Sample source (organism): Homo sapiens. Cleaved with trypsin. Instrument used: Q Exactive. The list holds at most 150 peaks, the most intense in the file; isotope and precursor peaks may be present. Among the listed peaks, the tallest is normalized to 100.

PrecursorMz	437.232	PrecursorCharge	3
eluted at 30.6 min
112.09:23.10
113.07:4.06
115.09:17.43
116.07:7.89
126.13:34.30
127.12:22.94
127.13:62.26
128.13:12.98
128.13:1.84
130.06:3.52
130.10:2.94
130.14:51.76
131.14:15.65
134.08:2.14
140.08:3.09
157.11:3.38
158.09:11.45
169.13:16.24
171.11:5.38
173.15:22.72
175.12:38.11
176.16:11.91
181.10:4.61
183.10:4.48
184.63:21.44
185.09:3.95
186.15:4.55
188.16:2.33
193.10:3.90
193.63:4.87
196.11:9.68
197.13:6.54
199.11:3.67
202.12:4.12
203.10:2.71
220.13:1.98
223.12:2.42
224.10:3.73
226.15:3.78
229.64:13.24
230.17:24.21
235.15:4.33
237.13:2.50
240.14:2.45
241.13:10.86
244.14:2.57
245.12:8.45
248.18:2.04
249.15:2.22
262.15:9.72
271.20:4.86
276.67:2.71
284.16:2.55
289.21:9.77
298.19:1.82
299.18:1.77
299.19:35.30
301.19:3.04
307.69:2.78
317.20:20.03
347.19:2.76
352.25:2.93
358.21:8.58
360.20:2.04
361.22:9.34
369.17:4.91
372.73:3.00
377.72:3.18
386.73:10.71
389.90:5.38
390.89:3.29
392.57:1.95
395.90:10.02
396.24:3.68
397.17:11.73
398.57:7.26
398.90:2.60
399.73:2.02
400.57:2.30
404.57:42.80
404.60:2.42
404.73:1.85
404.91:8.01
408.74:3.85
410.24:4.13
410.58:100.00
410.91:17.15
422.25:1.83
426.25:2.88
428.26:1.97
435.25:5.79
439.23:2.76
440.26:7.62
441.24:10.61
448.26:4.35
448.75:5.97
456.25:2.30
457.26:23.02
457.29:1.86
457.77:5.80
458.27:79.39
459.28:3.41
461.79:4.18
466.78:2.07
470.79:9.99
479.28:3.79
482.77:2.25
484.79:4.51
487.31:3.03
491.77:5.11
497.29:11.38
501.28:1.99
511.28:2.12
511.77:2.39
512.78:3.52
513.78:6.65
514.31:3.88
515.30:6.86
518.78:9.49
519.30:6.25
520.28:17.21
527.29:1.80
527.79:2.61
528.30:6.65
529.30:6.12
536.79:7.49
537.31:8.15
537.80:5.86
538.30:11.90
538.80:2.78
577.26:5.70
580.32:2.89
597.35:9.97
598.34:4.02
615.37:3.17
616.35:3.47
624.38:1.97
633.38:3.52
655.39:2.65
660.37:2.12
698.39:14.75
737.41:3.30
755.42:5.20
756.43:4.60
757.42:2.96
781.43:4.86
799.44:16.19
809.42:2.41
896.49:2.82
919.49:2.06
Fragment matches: 175.12: y(1); 262.15: y(2); 361.22: y(3); 458.27: y(4); 229.64: y(4) 2+; 307.69: y(5) 2+; 358.21: y(6) 2+; 408.74: y(7) 2+; 457.26: y(8) 2+; 397.17: b(1); 157.11: y(1)-H2O; 158.09: y(1)-NH3; 244.14: y(2)-H2O; 245.12: y(2)-NH3; 440.26: y(4)-H2O; 441.24: y(4)-NH3; 597.35: y(5)-NH3; 299.18: y(5)-NH3 2+; 698.39: y(6)-NH3; 799.44: y(7)-NH3; 399.73: y(7)-H2O 2+; 896.49: y(8)-NH3; 448.26: y(8)-H2O 2+; 448.75: y(8)-NH3 2+; 497.29: b(3)-H3PO4; 577.26: b(3)-H2O; 377.72: b(5)-H3PO4 2+; 426.25: b(6)-H3PO4 2+; 519.30: b(8)-H3PO4 2+; 369.17: a(1); 404.57: p-H3PO4 3+; 284.16: int PVS; 456.25: int PTTR; 112.09: imm. R-NH3; 230.17: intact tag; 126.13: reporter ion; 127.12: reporter ion; 127.13: reporter ion; 128.13: reporter ion; 128.13: reporter ion; 130.14: reporter ion; 131.14: reporter ion; 404.91: p-H3PO4 3+ 13C; 457.77: y(8) 2+ 13C; 459.28: y(4) 13C
Assignment: (+229.16)-S(+79.97)PTTRPVSR
Confidence in the match: firm
Modified residues: a TMT 6/10/11-plex tag on the N-terminus and phosphorylation on S1
Calculated mass: 1308.6754 Da
Bond coverage: 8 of 8
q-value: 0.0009
Source protein: Cip1-interacting zinc finger protein (CIZ1, Q9ULV3)
Observed mass: 1308.674 Da
Peptide ends: one end was not made by the enzyme